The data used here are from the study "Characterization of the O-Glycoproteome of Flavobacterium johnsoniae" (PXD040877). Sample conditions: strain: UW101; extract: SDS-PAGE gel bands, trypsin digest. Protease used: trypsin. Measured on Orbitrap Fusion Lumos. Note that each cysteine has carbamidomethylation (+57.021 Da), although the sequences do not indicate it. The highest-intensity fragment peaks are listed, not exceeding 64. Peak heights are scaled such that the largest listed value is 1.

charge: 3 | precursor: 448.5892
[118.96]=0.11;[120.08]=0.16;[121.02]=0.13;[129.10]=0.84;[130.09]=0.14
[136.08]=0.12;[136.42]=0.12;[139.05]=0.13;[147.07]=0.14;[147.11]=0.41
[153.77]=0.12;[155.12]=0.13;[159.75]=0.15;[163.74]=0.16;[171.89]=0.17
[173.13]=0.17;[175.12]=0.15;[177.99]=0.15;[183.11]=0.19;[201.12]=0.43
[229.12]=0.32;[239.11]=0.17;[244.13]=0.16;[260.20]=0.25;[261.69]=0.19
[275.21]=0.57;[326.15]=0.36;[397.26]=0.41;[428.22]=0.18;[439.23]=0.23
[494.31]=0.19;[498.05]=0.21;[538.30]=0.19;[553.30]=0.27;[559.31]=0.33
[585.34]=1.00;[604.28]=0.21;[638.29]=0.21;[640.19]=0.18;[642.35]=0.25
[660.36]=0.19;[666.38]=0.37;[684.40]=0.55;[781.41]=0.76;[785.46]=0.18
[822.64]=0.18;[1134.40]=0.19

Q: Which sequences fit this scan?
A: KTESLTVSTHLK (confidence 0.99)

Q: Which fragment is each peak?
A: 129.10 is y1-H2O | 130.09 is y1-NH3 | 147.11 is y1 | 260.20 is y2 | 326.15 is int. STH | 397.26 is y3 | 428.22 is b4-H2O | 439.23 is int. STHL | 559.31 is b5 | 585.34 is y5 | 642.35 is b6-H2O | 660.36 is b6 | 684.40 is y6 | 785.46 is y7

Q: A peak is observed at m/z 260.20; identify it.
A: The ion observed at m/z 260.20 is y2. It represents the last 2 residues (LK), charge 1+.

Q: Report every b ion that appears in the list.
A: b5 and b6.

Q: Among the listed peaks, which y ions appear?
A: y1, y2, y3, y5, y6 and y7.

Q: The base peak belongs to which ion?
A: The peak at m/z 585.34 belongs to y5, i.e. the last 5 residues (STHLK), charge 1+.